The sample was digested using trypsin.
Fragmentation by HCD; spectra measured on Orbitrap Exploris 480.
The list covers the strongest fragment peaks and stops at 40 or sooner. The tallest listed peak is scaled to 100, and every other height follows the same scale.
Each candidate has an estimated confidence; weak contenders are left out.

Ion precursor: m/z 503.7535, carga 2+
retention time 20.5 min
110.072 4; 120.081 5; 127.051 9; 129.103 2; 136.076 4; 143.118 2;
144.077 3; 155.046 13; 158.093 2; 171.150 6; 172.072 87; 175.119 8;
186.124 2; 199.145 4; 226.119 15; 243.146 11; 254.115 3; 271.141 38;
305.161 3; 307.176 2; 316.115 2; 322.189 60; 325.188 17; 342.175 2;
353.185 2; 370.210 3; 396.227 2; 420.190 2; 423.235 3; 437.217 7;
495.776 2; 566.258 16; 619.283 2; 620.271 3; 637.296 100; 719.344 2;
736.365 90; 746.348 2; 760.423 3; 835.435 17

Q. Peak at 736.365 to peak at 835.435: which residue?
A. Peak-to-peak difference 99.070; matches valine (V), residue mass 99.068.

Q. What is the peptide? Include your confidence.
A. GNVVAEDFR 0.99

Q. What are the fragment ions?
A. imm F (120.081) | a2 (144.077) | b2-NH3 (155.046) | y1-NH3 (158.093) | int VV-CO (171.150) | b2 (172.072) | y1 (175.119) | int VV (199.145) | a3 (243.146) | b3-NH3 (254.115) | b3 (271.141) | y2-NH3 (305.161) | int AED (316.115) | y2 (322.189) | b4-NH3 (353.185) | b4 (370.210) | y3-NH3 (420.190) | b5-H2O (423.235) | y3 (437.217) | y4 (566.258) | y5-H2O (619.283) | y5-NH3 (620.271) | y5 (637.296) | y6-NH3 (719.344) | y6 (736.365) | y7 (835.435)

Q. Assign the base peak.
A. At m/z 637.296 the ion is y5, which denotes the last 5 residues (AEDFR), charge 1+.

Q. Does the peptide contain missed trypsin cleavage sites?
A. Missed cleavages: none.

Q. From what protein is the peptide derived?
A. Predicted amidohydrolase (SAMN02745219_02500, A0A1M6J4A2, Desulfofundulus thermosubterraneus), residues 222 to 230.